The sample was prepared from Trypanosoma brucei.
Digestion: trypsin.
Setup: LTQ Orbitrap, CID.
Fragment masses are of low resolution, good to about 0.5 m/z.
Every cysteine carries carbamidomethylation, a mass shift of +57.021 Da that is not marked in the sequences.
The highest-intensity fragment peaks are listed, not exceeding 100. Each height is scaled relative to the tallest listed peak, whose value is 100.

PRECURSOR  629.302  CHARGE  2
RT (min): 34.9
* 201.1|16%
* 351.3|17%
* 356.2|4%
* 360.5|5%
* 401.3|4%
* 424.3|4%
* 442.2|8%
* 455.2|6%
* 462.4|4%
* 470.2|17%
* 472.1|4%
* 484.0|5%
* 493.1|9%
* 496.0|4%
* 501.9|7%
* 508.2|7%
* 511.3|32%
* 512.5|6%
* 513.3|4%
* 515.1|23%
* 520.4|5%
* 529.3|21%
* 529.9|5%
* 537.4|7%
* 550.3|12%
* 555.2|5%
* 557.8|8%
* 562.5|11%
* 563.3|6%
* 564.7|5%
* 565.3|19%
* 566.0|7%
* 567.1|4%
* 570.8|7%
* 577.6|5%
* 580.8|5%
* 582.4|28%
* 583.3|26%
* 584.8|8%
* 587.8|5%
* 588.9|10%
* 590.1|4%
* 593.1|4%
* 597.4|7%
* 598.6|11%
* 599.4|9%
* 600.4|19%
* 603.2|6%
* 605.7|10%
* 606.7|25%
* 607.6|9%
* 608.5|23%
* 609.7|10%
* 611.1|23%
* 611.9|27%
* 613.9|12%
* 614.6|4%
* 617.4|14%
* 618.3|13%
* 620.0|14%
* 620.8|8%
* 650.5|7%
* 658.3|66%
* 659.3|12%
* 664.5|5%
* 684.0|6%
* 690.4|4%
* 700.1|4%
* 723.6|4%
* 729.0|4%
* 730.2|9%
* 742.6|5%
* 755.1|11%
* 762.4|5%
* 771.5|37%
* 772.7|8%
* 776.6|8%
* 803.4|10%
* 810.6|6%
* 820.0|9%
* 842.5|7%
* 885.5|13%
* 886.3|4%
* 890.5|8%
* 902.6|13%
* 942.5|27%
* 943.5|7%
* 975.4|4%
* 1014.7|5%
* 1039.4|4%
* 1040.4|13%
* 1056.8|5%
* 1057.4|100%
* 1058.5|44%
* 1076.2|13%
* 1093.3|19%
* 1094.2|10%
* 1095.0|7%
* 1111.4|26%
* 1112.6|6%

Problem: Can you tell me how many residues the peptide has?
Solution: 11 residues long.

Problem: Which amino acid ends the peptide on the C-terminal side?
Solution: K, that is, lysine.

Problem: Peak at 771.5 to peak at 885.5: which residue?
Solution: Observed difference: 114.0. Matching residue: asparagine (N). Residue mass: 114.0.

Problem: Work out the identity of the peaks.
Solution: b2 = 201.1, y3 = 351.3, b5-NH3 = 470.2, y4 = 511.3, y4 iso1 = 512.5, y9²⁺ = 529.3, b6-H2O = 582.4, b6 = 600.4, y5 = 658.3, y5 iso1 = 659.3, y6 = 771.5, y7 = 885.5, y7 iso1 = 886.3, b8-NH3 = 890.5, y8 = 942.5, y8 iso1 = 943.5, y9-H2O = 1039.4, y9 = 1057.4, y9 iso1 = 1058.5

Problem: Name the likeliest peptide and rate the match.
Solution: {"SIDGNLFCGFK": "99%"}

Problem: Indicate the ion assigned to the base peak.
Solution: Peak at m/z 1057.4, assigned y9: the last 9 residues (DGNLFCGFK), charge 1+.

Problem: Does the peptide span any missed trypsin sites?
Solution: None were missed.

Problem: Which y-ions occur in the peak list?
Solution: y3, y4, y5, y6, y7, y8 and y9.